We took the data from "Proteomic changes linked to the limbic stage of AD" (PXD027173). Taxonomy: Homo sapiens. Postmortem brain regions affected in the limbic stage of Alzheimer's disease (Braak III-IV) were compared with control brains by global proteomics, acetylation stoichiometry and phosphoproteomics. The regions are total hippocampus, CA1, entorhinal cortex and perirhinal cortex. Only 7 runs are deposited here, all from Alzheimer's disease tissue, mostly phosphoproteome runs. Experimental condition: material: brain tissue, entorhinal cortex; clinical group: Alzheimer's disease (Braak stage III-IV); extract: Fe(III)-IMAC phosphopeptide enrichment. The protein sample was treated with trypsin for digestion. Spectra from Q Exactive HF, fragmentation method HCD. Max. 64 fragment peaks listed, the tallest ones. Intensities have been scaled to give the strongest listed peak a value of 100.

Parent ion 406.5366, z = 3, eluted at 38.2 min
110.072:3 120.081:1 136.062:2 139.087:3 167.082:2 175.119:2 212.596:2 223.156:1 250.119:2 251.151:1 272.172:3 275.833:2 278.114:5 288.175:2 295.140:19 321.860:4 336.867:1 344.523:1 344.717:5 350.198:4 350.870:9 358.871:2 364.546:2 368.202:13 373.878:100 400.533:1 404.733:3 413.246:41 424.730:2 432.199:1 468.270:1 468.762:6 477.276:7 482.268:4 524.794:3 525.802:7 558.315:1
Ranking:
#1 S(ph)PQHLFRPR, probability 99%
PTMs: phosphorylation on S1; Precursor mass error: +1.1 ppm; Backbone bonds with an ion: 7 of 8; Source protein: Adenylate cyclase type 2 (ADCY2, Q08462); Position in protein: 472-480; Order not fixed by the main ion series: F6-R7
Peak assignments: parent-H3PO4 3+ 373.878, y6 2+ 413.246, b3-H3PO4 295.140, y8 3+ 350.870, y8 2+ 525.802, y7 2+ 477.276, y7-NH3 2+ 468.762, y5 2+ 344.717, y6-NH3 2+ 404.733, imm. H 110.072, y2 272.172, y1 175.119, y4 2+ 288.175, b2-H3PO4 167.082, y6 3+ 275.833, b7-H3PO4 2+ 424.730, y4-NH3 558.315, imm. F 120.081, parent-H2O 3+ 400.533, HL internal 251.151, b4-H3PO4 432.199, HL-CO internal 223.156